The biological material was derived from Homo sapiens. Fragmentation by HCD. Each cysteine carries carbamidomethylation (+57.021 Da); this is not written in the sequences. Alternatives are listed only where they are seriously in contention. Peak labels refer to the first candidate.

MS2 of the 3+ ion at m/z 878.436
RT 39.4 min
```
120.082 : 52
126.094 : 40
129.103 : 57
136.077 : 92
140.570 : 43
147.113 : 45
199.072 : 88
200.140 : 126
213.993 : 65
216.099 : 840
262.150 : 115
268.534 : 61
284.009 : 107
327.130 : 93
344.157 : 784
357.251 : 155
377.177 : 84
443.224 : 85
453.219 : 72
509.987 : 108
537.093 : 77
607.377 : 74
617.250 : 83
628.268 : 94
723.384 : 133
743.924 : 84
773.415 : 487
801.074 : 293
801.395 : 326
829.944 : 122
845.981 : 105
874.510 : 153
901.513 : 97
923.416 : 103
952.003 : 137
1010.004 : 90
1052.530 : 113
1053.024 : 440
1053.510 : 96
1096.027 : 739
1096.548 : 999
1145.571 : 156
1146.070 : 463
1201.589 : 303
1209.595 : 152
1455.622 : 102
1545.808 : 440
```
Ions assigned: 216.099 (b2); 344.157 (b3); 1096.027 (y19 2+); 773.415 (y13 2+); 1545.808 (y13); 1145.571 (y20 2+); 357.251 (y3); 874.510 (y7); 1209.595 (y21 2+); 829.944 (y14 2+); 1052.530 (y18 2+); 327.130 (b3-NH3); 136.077 (immonium Y); 199.072 (b2-NH3); 443.224 (b4); 129.103 (y1-H2O); 147.113 (y1)
Peptide: SQQVSSNEDLPISMENPYKEPLK [90%]
Theoretical neutral mass: 2632.2690 Da
Protein match: Small ribosomal subunit protein bS18m (MRPS18C, Q9Y3D5)
Position in protein: 41-63
Protein's organism: Homo sapiens
Residues the ladder does not order: S1-Q2, S6-D9, P11-N16, P17-E20, P21-L22